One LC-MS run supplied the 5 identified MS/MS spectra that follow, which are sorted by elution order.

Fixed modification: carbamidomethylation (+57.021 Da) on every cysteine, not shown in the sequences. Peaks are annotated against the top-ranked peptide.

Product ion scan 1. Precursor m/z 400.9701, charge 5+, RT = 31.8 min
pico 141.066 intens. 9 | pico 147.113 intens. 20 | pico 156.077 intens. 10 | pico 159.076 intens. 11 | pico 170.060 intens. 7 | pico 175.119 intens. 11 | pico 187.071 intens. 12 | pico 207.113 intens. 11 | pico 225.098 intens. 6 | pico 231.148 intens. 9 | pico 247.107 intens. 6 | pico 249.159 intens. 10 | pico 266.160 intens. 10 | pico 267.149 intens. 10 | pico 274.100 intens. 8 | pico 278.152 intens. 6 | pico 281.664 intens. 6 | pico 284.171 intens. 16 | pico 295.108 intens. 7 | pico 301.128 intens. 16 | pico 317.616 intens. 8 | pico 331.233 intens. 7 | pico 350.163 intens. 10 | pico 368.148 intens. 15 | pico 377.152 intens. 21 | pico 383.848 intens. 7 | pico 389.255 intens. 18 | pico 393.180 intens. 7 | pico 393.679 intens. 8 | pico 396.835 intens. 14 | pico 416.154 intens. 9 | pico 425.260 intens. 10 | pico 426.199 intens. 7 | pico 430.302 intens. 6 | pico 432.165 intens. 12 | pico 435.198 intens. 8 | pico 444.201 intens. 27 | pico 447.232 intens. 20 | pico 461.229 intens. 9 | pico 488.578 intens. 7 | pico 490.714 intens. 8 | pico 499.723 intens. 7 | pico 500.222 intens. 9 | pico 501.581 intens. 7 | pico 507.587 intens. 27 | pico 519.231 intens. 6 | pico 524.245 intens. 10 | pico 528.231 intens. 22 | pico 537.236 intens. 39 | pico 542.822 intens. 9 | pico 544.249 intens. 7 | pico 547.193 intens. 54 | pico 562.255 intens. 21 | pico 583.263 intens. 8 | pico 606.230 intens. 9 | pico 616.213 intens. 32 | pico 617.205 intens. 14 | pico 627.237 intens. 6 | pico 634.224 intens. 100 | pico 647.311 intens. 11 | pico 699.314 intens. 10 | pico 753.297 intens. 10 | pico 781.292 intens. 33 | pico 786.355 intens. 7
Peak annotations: y1 (147.11); y2 (284.17); y3 (447.23); y4 (562.26); y5 (699.31); y5++ (350.16); y6 (786.36); y6++ (393.68); y7++ (444.20); y9++ (537.24); b3 (432.17); b4 (547.19); b4++ (274.10); b5 (634.22); b5++ (317.62); b6 (781.29); y2-H2O (266.16); y4-H2O (544.25); y7-H2O++ (435.20); y8-H2O++ (499.72); y9-H2O++ (528.23); b5-H2O (616.21); a5 (606.23); a6 (753.30); int. GE-CO (159.08); int. GE (187.07); int. SH (225.10); int. YH (301.13); int. HN(+0.98)Y (416.15)
Shortlist:
  CRDDSFFGETSHN(+0.98)YHK (very high)
Modifications: deamidation on N13
Explained intensity: 61%
Cleavages seen: 12 of 15
From protein: Matrin-3 (MATR3, P43243)
Taxon: Homo sapiens
Precursor neutral mass: 1999.814 Da

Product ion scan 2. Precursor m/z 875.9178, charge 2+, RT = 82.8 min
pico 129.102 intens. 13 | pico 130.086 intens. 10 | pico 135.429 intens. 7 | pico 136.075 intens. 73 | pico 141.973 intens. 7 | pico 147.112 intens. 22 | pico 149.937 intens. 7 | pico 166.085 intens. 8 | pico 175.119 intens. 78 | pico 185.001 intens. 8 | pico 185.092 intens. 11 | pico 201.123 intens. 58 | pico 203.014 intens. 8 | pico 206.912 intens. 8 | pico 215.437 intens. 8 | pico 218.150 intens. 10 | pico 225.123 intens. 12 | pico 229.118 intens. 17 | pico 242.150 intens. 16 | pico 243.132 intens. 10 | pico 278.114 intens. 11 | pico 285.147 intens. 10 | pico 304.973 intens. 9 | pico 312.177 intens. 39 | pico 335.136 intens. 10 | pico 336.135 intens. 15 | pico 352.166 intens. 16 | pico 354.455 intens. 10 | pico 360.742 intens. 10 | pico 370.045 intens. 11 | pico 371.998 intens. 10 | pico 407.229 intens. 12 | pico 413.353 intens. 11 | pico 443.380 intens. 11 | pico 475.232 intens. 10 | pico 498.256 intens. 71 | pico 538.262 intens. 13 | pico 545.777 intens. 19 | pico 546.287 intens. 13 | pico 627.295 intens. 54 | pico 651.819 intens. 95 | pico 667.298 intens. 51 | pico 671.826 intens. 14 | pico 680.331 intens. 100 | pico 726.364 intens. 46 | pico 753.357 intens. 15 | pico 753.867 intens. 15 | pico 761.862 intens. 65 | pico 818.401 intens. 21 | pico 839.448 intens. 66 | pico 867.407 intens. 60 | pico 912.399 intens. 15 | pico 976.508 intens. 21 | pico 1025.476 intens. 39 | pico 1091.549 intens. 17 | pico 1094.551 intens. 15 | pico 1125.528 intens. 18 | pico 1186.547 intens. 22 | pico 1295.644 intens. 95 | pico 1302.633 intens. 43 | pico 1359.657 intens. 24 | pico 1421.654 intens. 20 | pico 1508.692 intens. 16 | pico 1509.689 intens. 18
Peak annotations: y1 (175.12); y2 (312.18); y3 (498.26); y4 (627.30); y5 (726.36); y6 (839.45); y7 (976.51); y8++ (545.78); y10 (1302.63); y10++ (651.82); y11 (1359.66); y11++ (680.33); y12++ (761.86); y13++ (818.40); b2 (229.12); b9 (1025.48); y12-NH3++ (753.36); b12-H2O (1421.65); a2 (201.12); precursor-NH3++ (867.41); imm. Y (136.08)
Shortlist:
  DLYGPDNHLVEWHR (very high)
Modifications: none
Explained intensity: 61%
Cleavages seen: 12 of 13
Precursor neutral mass: 1749.821 Da

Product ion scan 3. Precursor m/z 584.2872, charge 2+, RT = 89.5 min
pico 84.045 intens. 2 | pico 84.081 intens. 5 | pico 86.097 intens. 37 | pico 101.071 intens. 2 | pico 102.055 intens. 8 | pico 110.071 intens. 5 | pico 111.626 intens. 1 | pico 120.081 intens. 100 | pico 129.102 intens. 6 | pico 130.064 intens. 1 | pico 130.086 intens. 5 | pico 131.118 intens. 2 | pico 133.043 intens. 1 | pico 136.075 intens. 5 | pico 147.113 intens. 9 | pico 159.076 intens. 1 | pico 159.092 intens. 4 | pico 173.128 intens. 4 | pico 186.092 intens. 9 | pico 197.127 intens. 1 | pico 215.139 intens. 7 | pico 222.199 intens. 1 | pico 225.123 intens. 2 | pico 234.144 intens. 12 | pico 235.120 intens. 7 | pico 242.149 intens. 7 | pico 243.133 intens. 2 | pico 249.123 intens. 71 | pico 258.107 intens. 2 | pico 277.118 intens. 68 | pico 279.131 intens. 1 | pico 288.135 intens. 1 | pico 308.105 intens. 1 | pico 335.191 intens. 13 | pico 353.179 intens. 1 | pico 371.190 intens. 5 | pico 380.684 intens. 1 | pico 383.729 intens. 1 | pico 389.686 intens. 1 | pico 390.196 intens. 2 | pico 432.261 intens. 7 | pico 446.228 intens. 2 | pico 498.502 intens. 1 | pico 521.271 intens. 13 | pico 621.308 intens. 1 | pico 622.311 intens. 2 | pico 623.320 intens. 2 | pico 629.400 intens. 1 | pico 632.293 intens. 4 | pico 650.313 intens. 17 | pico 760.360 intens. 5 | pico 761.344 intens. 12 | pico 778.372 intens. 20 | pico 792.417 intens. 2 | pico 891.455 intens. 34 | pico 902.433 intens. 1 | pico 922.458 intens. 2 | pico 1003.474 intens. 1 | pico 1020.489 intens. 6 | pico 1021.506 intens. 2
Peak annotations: y1 (147.11); y2 (234.14); y3 (335.19); y4 (521.27); y5 (650.31); y6 (778.37); y6++ (389.69); y7 (891.46); y7++ (446.23); y8 (1020.49); b2 (277.12); y1-H2O (129.10); y1-NH3 (130.09); y6-H2O (760.36); y6-NH3 (761.34); y6-H2O++ (380.68); y8-NH3 (1003.47); a2 (249.12); int. EI-CO (215.14); int. EI-H2O (225.12); int. IQ (242.15); int. EI (243.13); int. QE (258.11); int. WT (288.14); int. EIQ-H2O (353.18); int. EIQ (371.19); imm. E-H2O (84.05); imm. K-NH3 (84.08); imm. L/I (86.10); imm. Q (101.07); imm. E (102.06); imm. F (120.08); imm. W (159.09)
Shortlist:
  FEIQEWTSK (very high)
Modifications: none
Explained intensity: 87%
Cleavages seen: 8 of 8
From protein: Cyclin-K (CCNK, O75909)
Taxon: Homo sapiens
Precursor neutral mass: 1166.560 Da

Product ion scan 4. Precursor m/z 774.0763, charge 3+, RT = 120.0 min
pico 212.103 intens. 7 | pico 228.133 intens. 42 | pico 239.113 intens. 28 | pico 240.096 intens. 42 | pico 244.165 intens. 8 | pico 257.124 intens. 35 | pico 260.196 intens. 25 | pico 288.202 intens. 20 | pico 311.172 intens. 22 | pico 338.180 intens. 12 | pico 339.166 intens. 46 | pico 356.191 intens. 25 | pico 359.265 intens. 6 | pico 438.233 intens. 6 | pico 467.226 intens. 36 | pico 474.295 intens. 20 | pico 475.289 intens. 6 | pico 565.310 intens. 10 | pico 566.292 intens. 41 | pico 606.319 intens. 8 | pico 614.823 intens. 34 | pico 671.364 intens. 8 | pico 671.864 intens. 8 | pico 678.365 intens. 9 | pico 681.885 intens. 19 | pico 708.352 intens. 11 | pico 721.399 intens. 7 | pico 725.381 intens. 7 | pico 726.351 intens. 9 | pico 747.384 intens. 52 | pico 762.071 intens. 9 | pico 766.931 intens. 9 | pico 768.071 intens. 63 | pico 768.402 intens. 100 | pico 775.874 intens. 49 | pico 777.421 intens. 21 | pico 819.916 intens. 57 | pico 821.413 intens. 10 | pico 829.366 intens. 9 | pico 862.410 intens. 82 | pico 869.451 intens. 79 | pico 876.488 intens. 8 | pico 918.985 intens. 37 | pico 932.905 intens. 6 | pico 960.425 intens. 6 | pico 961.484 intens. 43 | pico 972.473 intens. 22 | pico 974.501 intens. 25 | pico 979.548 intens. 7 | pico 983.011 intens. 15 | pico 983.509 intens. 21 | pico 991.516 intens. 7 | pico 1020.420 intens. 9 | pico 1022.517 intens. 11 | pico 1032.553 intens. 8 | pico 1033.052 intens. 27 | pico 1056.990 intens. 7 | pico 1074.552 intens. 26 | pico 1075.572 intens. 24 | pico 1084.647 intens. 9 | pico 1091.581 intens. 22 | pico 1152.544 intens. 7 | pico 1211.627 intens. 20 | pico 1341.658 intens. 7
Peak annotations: y2 (260.20); y3 (359.27); y4 (474.30); y7 (747.38); y8 (862.41); y9 (961.48); y10 (1074.55); y11 (1211.63); y11++ (606.32); y15++ (819.92); y16++ (869.45); y17++ (918.99); y18++ (983.01); y19++ (1032.55); b2 (257.12); b3 (356.19); y13-NH3++ (726.35); y18-NH3++ (974.50); b2-H2O (239.11); b2-NH3 (240.10); b3-H2O (338.18); b3-NH3 (339.17); b4-NH3 (467.23); b5-H2O (565.31); b5-NH3 (566.29); b7-H2O (721.40); b10-H2O (1091.58); b11-H2O++ (614.82); b12-H2O++ (671.36); b12-NH3++ (671.86); b18-H2O++ (972.47); b19-NH3++ (1022.52); precursor-H2O+++ (768.07); precursor-NH3+++ (768.40); int. QV (228.13); y18++ iso1 (983.51)
Shortlist:
  QQVQVVGLQEHLVN(+0.98)SADDVIK (very high)
Modifications: deamidation on N14
Explained intensity: 77%
Cleavages seen: 13 of 20
From protein: Kinesin-like protein KIF2C (KIF2C, Q99661)
Taxon: Homo sapiens
Precursor neutral mass: 2319.207 Da

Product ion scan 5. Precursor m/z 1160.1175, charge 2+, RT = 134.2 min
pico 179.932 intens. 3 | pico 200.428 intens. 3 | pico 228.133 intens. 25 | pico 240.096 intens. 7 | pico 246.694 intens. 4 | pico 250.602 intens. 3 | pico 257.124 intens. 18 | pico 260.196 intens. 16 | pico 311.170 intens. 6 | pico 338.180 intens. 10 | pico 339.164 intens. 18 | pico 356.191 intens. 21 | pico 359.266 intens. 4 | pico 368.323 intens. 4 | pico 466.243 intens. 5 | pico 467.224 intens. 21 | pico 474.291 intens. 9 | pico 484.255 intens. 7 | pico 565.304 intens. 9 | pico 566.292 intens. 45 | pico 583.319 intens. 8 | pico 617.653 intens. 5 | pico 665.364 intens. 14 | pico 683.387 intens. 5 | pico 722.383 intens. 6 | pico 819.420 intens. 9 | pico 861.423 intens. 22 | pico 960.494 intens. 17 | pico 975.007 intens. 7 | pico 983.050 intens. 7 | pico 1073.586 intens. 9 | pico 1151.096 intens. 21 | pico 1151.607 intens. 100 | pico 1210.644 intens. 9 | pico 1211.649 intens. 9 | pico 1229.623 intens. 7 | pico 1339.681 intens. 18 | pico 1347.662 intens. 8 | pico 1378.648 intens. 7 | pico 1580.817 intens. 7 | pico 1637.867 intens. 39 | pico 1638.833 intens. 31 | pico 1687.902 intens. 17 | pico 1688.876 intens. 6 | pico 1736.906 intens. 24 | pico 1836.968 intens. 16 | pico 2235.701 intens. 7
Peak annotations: y2 (260.20); y3 (359.27); y4 (474.29); y8 (861.42); y9 (960.49); y10 (1073.59); y11 (1210.64); y12 (1339.68); y14 (1580.82); y15 (1637.87); y15++ (819.42); y16 (1736.91); b2 (257.12); b3 (356.19); b4 (484.26); b5 (583.32); b2-NH3 (240.10); b3-H2O (338.18); b3-NH3 (339.16); b4-H2O (466.24); b4-NH3 (467.22); b5-H2O (565.30); b5-NH3 (566.29); b6-NH3 (665.36); b7-NH3 (722.38); b11-NH3 (1229.62); precursor-H2O++ (1151.10); precursor-NH3++ (1151.61); int. QV (228.13); y11 iso1 (1211.65)
Shortlist:
  QQVQVVGLQEHLVNSADDVIK (very high)
Modifications: none
Explained intensity: 79%
Cleavages seen: 14 of 20
From protein: Kinesin-like protein KIF2C (KIF2C, Q99661)
Taxon: Homo sapiens
Precursor neutral mass: 2318.220 Da

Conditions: The biological material was derived from Homo sapiens. Conditions of this sample: strain: K562; treatment: none (nuclear proteome); extract: nuclear extract, FASP digest; method: label-free, SAX fractionation; fraction: SAX pH 5. Digest: trypsin. Peptides were fragmented with HCD.